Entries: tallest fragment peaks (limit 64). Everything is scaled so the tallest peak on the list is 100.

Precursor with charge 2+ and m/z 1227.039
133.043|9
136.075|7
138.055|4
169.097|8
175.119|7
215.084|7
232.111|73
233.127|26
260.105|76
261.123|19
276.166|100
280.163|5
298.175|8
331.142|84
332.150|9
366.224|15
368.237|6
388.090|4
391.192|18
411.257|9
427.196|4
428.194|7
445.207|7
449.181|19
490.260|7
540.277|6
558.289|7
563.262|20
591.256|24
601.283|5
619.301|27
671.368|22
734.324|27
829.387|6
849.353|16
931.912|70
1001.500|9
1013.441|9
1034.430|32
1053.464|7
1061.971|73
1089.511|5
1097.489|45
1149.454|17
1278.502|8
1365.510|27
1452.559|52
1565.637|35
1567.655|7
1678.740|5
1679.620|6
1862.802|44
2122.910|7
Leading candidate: C(cam)VAPYPSLLSSEDNADDEVDTR (confidence 99%)
Calculated mass: 2452.0700 Da; Explained intensity: 89%; Cleavages seen: 17 of 21; Protein: Hepatocyte growth factor receptor (MET, P08581); Location: 1361-1382; Order not shown by the fragments: C1-V2, P6-S7, N14-A15
What each peak is: 175.119 -> y1 | 276.166 -> y2 | 391.192 -> y3 | 490.260 -> y4 | 619.301 -> y5 | 734.324 -> y6 | 849.353 -> y7 | 1034.430 -> y9 | 1149.454 -> y10 | 1278.502 -> y11 | 1452.559 -> y13 | 1565.637 -> y14 | 1678.740 -> y15 | 1862.802 -> y17 | 931.912 -> y17 2+ | 1013.441 -> y18 2+ | 2122.910 -> y19 | 1061.971 -> y19 2+ | 1097.489 -> y20 2+ | 260.105 -> b2 | 331.142 -> b3 | 428.194 -> b4 | 591.256 -> b5 | 1001.500 -> b9 | 601.283 -> y5-H2O | 1053.464 -> y19-NH3 2+ | 133.043 -> a1 | 232.111 -> a2 | 563.262 -> a5 | 169.097 -> int AP | 233.127 -> int PY-CO | 261.123 -> int PY | 280.163 -> int PSL-H2O | 298.175 -> int PSL | 411.257 -> int PSLL | 445.207 -> int PYPS | 558.289 -> int PYPSL | 671.368 -> int PYPSLL | 136.075 -> Imm-Y

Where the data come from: The sample material stems from Homo sapiens. Kinases were enriched with multidrug inhibitor beads from human samples and analysed on a 2 m monolithic silica-C18 column to discover kinase peptides. The runs were used to build a reference spectral library for kinase detection by parallel reaction monitoring. Experimental condition: extract: multidrug inhibitor bead kinase enrichment; method: 2 m monolithic silica-C18 column, Q Exactive. The digesting enzyme was trypsin. Ions fragmented via HCD.